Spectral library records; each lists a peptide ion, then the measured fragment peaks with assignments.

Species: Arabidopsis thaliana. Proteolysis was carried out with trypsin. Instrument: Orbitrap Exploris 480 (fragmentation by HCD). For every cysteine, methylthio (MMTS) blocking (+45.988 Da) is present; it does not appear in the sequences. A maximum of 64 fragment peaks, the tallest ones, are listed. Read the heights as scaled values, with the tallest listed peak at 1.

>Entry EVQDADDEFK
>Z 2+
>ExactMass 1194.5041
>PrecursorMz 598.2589
| Peak m/z | RA | Ion |
| ----- | ----- | ----- |
| 120.0813 | 0.05 | immonium F |
| 127.0871 | 0.12 |  |
| 129.0664 | 0.05 |  |
| 129.1027 | 0.19 | y1-H2O |
| 130.0867 | 0.13 | y1-NH3 |
| 136.0761 | 0.10 |  |
| 138.0917 | 0.04 |  |
| 147.1133 | 0.27 | y1 |
| 156.1022 | 0.06 |  |
| 181.0611 | 0.04 |  |
| 183.1135 | 0.88 |  |
| 187.0720 | 0.05 | internal DA |
| 198.0882 | 0.04 |  |
| 199.0723 | 0.04 |  |
| 201.1241 | 1.00 | a2 |
| 211.1085 | 0.33 | b2-H2O |
| 226.0832 | 0.04 |  |
| 227.0671 | 0.08 | internal DE-H2O |
| 227.2887 | 0.05 |  |
| 227.3050 | 0.04 |  |
| 228.1353 | 0.08 | internal VQ |
| 229.1192 | 0.10 | b2 |
| 241.1304 | 0.06 |  |
| 244.0938 | 0.15 | internal QD |
| 245.0777 | 0.10 | internal DE |
| 252.0988 | 0.04 |  |
| 261.1563 | 0.08 |  |
| 269.1257 | 0.07 |  |
| 276.1719 | 0.04 | y2-H2O |
| 286.1522 | 0.06 |  |
| 294.1821 | 0.44 | y2 |
| 298.1040 | 0.04 |  |
| 302.0988 | 0.06 | internal DAD |
| 339.1674 | 0.18 | b3-H2O |
| 360.1047 | 0.10 | internal DDE |
| 374.2414 | 0.04 |  |
| 405.2147 | 0.14 | y3-H2O |
| 408.1891 | 0.04 |  |
| 413.1307 | 0.06 |  |
| 417.1280 | 0.05 | internal DADD |
| 423.2249 | 0.13 | y3 |
| 431.1405 | 0.04 | internal ADDE |
| 454.1946 | 0.10 | b4-H2O |
| 475.2001 | 0.36 | y8-H2O²⁺ |
| 499.2643 | 0.04 |  |
| 510.1479 | 0.04 |  |
| 527.1758 | 0.05 |  |
| 528.1584 | 0.11 |  |
| 538.2526 | 0.27 | y4 |
| 546.1701 | 0.07 |  |
| 618.3110 | 0.06 |  |
| 653.2798 | 0.36 | y5 |
| 656.2180 | 0.07 |  |
| 657.2018 | 0.05 |  |
| 724.3168 | 0.47 | y6 |
| 747.3561 | 0.10 |  |
| 821.3340 | 0.04 | y7-H2O |
| 839.3442 | 0.81 | y7 |
| 910.4174 | 0.19 |  |
| 920.4065 | 0.03 |  |
| 932.3688 | 0.04 |  |
| 949.3915 | 0.13 | y8-H2O |
| 950.3774 | 0.56 | y8-NH3 |
| 967.4025 | 0.27 | y8 |
END
ID confidence: 99%

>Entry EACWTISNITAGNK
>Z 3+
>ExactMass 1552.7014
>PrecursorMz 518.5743
| Peak m/z | RA | Ion |
| ----- | ----- | ----- |
| 121.8148 | 0.12 |  |
| 122.0095 | 0.18 |  |
| 129.1025 | 0.57 | y1-H2O |
| 130.0654 | 0.47 |  |
| 143.1179 | 0.11 |  |
| 145.0976 | 0.15 |  |
| 147.1133 | 0.28 | y1 |
| 155.0817 | 0.10 |  |
| 159.0920 | 0.54 | immonium W |
| 173.0928 | 0.23 | a2 |
| 173.1290 | 0.41 |  |
| 187.1447 | 0.20 |  |
| 197.8563 | 0.13 |  |
| 201.1237 | 0.27 |  |
| 202.0834 | 0.13 |  |
| 202.2992 | 0.11 |  |
| 215.1407 | 0.15 |  |
| 227.2958 | 1.00 |  |
| 248.1616 | 0.22 |  |
| 251.1538 | 0.10 |  |
| 254.7198 | 0.10 |  |
| 261.1568 | 0.20 | y2 |
| 263.1600 | 0.11 |  |
| 318.1775 | 0.30 | y3 |
| 352.1996 | 0.11 |  |
| 389.2154 | 0.47 | y4 |
| 416.2167 | 0.14 | internal TISN |
| 490.1573 | 0.20 |  |
| 490.2628 | 0.98 | y5 |
| 491.2477 | 0.47 |  |
| 602.1904 | 0.12 |  |
| 603.3466 | 0.24 | y6 |
| 604.3347 | 0.31 |  |
| 619.2018 | 0.13 | b5-H2O |
| 623.3497 | 0.19 |  |
| 625.7080 | 0.14 |  |
| 691.3433 | 0.21 |  |
| 704.4119 | 0.13 |  |
| 717.4069 | 0.10 |  |
| 804.4245 | 0.37 | y8 |
| 837.4504 | 0.35 |  |
| 865.3536 | 0.13 |  |
END
ID confidence: 99%

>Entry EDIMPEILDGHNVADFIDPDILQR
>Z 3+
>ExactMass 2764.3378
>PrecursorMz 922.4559
| Peak m/z | RA | Ion |
| ----- | ----- | ----- |
| 120.0813 | 0.12 | immonium F |
| 142.9230 | 0.05 |  |
| 151.4186 | 0.05 |  |
| 175.1194 | 0.11 | y1 |
| 219.3220 | 0.05 |  |
| 224.7550 | 0.05 |  |
| 227.0673 | 0.16 | b2-H2O |
| 227.1031 | 0.11 | internal PE |
| 227.2920 | 0.54 |  |
| 245.0775 | 0.58 | b2 |
| 264.7570 | 0.06 |  |
| 312.1572 | 0.14 |  |
| 330.1638 | 0.05 | a3 |
| 340.1498 | 0.09 | b3-H2O |
| 340.1879 | 0.06 | internal PEI |
| 358.1623 | 0.48 | b3 |
| 387.7155 | 0.05 |  |
| 416.2610 | 0.06 | y3 |
| 485.8932 | 0.05 |  |
| 529.3473 | 0.23 | y4 |
| 734.3836 | 0.06 |  |
| 741.4280 | 1.00 | y6 |
| 845.1250 | 0.05 |  |
| 856.4575 | 0.23 | y7 |
| 876.4248 | 0.08 |  |
| 969.5085 | 0.13 |  |
| 975.4927 | 0.08 |  |
| 1003.3923 | 0.06 |  |
| 1091.5696 | 0.10 |  |
| 1116.6130 | 0.08 | y9 |
| 1117.6189 | 0.08 | y9 M+1 |
| 1130.5638 | 0.10 | y20-NH3²⁺ |
| 1139.0833 | 0.41 | y20²⁺ |
| 1161.5590 | 0.08 |  |
| 1205.1102 | 0.09 |  |
| 1231.6324 | 0.10 | y10 |
| 1302.6722 | 0.21 | y11 |
| 1515.7795 | 0.11 | y13 |
| 1536.7443 | 0.19 |  |
| 1749.8685 | 0.06 |  |
END
ID confidence: 99%